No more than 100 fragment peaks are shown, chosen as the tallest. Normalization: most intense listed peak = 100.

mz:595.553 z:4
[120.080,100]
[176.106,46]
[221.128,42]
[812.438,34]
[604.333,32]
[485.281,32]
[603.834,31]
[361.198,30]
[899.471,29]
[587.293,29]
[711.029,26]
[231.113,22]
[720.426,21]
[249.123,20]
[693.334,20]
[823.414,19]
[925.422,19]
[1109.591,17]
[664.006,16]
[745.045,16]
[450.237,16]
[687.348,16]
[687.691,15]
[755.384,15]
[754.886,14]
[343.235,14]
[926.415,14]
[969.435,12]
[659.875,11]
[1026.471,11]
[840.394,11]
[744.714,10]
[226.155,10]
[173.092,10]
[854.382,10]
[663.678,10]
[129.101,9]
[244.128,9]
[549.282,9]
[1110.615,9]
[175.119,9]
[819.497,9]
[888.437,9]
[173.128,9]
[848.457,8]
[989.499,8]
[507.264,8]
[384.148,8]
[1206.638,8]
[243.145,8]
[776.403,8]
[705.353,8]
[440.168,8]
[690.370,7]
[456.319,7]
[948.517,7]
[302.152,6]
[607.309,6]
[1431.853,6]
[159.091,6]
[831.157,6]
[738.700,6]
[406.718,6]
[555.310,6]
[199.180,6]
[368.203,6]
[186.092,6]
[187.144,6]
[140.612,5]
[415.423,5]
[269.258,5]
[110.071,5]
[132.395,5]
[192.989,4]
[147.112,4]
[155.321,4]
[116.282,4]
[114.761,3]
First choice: FTAATLEHGMNPPISPKPEWR 0.99
Chemical formula: C108H163N29O30S
Monoisotopic mass: 2378.1841 Da
Intensity explained: 57%
Precursor neutral mass: 2378.183 Da
Ion assignments:
immonium H: 110.071
immonium F: 120.080
immonium W: 159.091
internal-TA: 173.092
y1: 175.119
a2: 221.128
internal-PK: 226.155
b2-H2O: 231.113
internal-TAA: 244.128
b2: 249.123
b3-H2O: 302.152
y2: 361.198
y6^2: 406.718
internal-HGMN: 440.168
y7^2: 450.237
y14^3: 549.282
y9^2: 555.310
y4: 587.293
y10^2: 603.834
y10^2 isotope: 604.333
y17^3: 663.678
y17^3 isotope: 664.006
y18^3: 687.348
y19^3: 711.029
y20^3: 744.714
y20^3 isotope: 745.045
y13^2: 754.886
y13^2 isotope: 755.384
y6: 812.438
y14^2: 823.414
b17-NH3^2: 888.437
y7: 899.471

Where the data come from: Source species: Arabidopsis thaliana. Sample details: material: seedlings; time: 1 week old; genotype: gyf-1 complemented with pGYF1-GYF1-GFP; treatment: GFP-Trap pull-down; extract: GFP-Trap immunoprecipitate, on-bead digest. Digestion was done with trypsin. Note that the data were acquired on Orbitrap Eclipse with HCD fragmentation.